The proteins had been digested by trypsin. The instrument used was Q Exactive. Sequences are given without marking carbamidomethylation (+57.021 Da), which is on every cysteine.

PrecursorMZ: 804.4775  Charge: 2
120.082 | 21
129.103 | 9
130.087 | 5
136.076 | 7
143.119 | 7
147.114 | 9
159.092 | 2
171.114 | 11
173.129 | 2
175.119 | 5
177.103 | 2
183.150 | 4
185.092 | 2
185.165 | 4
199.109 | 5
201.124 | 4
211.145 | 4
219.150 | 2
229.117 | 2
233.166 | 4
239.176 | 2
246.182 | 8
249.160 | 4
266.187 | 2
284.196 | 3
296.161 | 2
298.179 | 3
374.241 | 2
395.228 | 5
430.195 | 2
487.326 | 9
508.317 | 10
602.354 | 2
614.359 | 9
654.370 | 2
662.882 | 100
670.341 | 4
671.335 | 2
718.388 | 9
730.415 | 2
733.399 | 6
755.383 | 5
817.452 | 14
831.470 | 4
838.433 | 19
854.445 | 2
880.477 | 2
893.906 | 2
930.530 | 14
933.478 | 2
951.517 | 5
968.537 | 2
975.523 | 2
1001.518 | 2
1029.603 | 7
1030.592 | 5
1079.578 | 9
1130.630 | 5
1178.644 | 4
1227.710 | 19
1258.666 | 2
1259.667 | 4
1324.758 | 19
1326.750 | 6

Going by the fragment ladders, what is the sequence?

The neutral mass is 1606.940 Da for the 2+ precursor at m/z 804.4775.

y series, reading in from the C-terminus, initial value water plus a proton (19.018):
y1 147.114: +128.096 = K
y2 246.182: +99.068 = V
y3 374.241: +128.059 = Q
y4 487.326: +113.085 = L/I
y5 602.354: +115.028 = D
y6 730.415: +128.061 = Q
y7 817.452: +87.037 = S
y8 930.530: +113.078 = L/I
y9 1029.603: +99.073 = V
y11 1227.710: +198.107 = possibly P + T
y12 1324.758: +97.048 = P
Whole peptide (MH+) minus the last y ion: 283.19 = a gap, not read here

b ladder, starting at 1.007 for a proton, read from the N-terminus:
b2 171.114: +170.107 = possibly A + V, or G + L/I
b3 284.196: +113.082 = L/I

So far the sequence reads <gap 170.107>LP<gap 198.107>VLSQDLQVK, with masses in place of the unread parts. Mass does not tell L from I, so L stands for either.

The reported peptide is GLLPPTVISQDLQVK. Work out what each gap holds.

170.107: GL, 170.106 by calculation
198.107: PT, 198.100 by calculation
The peptide's calculated mass is 1606.929 Da.

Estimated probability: 99%
Fragment matches:
129.103	y1-H2O
130.087	y1-NH3
143.119	a2
147.114	y1
171.114	b2
173.129	int(TV-CO)
183.150	int(LP-CO)
199.109	int(PT)
201.124	int(TV)
211.145	int(LP)
246.182	y2
266.187	b3-H2O
284.196	b3
296.161	int(PPT)
298.179	int(PTV)
374.241	y3
487.326	y4
508.317	int(PPTVI)
602.354	y5
614.359	y11++
654.370	y12-NH3++
662.882	y12++
730.415	y6
817.452	y7
930.530	y8
1029.603	y9
1227.710	y11
1324.758	y12